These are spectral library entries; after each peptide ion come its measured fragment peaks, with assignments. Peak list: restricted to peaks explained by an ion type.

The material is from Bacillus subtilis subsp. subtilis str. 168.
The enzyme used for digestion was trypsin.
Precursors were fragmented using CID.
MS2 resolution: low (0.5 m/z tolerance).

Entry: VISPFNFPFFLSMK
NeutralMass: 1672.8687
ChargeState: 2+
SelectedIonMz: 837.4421
mz: [731.48,687.95,869.62,828.55,1374.87,1016.66,1130.70,722.58,1461.88,805.50,772.66,625.49,1309.98,658.35,1277.90,641.52,300.24,1196.87,478.36,1031.67]
intensity: [100,79,31,20,18,16,14,13,12,6,5,4,4,4,3,3,2,2,2,2]
annotation: ["y12++","y11++","y7+","precursor-H2O++","y11+","y8+","y9+","y12-H2O++","y12+","b7+","y6+","y5+","b11+","b6+","y10+","b6-NH3+","b3+","b10+","y4+","b9-H2O+"]
Conf.: confident

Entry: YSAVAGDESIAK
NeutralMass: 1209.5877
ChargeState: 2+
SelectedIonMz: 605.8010
mz: [596.59,790.47,719.44,960.56,474.28,492.32,889.54,393.22,304.16,421.19,322.16,993.66,662.50,233.09,418.35,464.25,547.38,251.15,403.33]
intensity: [100,99,72,28,23,23,22,22,16,15,11,11,8,8,7,7,5,5,5]
annotation: ["precursor-H2O++","y8+","y7+","y10+","b5-H2O+","b5+","y9+","a4+","b3-H2O+","b4+","b3+","b10+","y6+","b2-H2O+","y4+","a5+","y5+","b2+","b4-H2O+"]
Conf.: confident

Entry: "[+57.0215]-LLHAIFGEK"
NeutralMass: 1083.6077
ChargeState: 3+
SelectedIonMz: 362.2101
mz: [457.88,480.25,333.07,492.35,240.55,303.25,143.12,401.30,605.48,481.27,421.35,120.12,147.12,493.27,593.36,470.01,297.32,664.56,256.27,405.45,809.54,752.53]
intensity: [100,68,27,23,19,16,16,12,11,11,9,7,5,4,4,4,4,4,4,3,2,2]
annotation: ["y8++","y4+","y6++ or y3+","b4+","y4++","b5++","a1+","y7++","b5+","y4+ isotope","b3+","imm(F)","y1+","b4+ isotope","y5+","b8++","y5++","y6+","a2+","b7++","b7+","b6+"]
Conf.: probable

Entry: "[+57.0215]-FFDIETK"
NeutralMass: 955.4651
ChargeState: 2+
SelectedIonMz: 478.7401
mz: [605.39,324.18,469.97,752.56,490.30,248.16,177.17,467.21,352.17,377.19,709.42,580.38,472.27,606.39,491.43]
intensity: [100,47,39,33,18,18,17,14,13,13,12,7,4,4,3]
annotation: ["y5+","a2+","precursor-H2O++","y6+","y4+","y2+","a1+","b3+","b2+","y3+","b5+","b4+","y4-H2O+","y5+ isotope","y4+ isotope"]
Conf.: probable